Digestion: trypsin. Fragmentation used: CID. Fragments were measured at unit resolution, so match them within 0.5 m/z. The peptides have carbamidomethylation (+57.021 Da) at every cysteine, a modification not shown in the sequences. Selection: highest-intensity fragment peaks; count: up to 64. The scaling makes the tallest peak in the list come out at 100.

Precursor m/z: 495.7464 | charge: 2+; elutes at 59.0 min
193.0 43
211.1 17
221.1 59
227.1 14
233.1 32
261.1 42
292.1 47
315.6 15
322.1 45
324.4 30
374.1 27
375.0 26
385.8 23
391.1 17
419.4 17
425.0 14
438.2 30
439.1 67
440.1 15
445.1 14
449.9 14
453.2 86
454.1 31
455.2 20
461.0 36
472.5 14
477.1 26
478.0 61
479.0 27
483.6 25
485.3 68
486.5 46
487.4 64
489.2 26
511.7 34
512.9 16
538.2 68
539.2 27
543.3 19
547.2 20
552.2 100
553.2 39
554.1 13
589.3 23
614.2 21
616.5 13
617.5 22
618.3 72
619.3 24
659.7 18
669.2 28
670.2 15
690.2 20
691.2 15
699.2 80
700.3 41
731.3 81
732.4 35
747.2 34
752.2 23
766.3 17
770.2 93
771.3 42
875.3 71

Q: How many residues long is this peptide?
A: Length: 8 residues.

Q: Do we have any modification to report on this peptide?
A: None to report.

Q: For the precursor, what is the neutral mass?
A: The neutral mass is 989.478 Da, from (m/z − 1.00728) × 2.

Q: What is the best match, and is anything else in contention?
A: GYAFVMFR (prob. 0.99)

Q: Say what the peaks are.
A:
m/z 193.0: a(2)
m/z 221.1: b(2)
m/z 292.1: b(3)
m/z 322.1: y(2)
m/z 385.8: y(6)++
m/z 439.1: b(4)
m/z 440.1: b(4) 13C
m/z 453.2: y(3)
m/z 454.1: y(3) 13C
m/z 538.2: b(5)
m/z 539.2: b(5) 13C
m/z 552.2: y(4)
m/z 553.2: y(4) 13C
m/z 669.2: b(6)
m/z 670.2: b(6) 13C
m/z 699.2: y(5)
m/z 700.3: y(5) 13C
m/z 770.2: y(6)
m/z 771.3: y(6) 13C

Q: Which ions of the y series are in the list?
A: y2, y3, y4, y5 and y6.